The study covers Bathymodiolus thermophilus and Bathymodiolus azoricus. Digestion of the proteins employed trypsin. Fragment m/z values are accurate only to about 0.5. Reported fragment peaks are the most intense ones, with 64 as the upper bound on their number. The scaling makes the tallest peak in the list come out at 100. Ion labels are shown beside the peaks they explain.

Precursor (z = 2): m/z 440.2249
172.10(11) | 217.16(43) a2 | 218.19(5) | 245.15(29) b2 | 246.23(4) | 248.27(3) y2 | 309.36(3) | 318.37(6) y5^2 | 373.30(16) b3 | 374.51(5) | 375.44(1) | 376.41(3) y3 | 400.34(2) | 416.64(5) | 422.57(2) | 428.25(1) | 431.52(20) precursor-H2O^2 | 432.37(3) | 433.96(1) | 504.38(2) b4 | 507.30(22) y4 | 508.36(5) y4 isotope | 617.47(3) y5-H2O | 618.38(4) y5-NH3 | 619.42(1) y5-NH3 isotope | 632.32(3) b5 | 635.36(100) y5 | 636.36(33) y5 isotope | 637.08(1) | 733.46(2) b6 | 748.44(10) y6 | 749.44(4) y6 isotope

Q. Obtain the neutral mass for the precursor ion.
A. The value is 878.435 Da, the product of (m/z − 1.00728) and 2.

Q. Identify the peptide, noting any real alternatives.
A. {"MIQMQTK": "99%"}

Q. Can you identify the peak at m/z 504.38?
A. Ion b4 is the peak at m/z 504.38: the first 4 residues (MIQM), charge 1+.

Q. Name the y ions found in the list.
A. y2, y3, y4, y5 and y6.

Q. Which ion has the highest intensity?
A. Peak m/z 635.36 -> y5: the last 5 residues (QMQTK), charge 1+.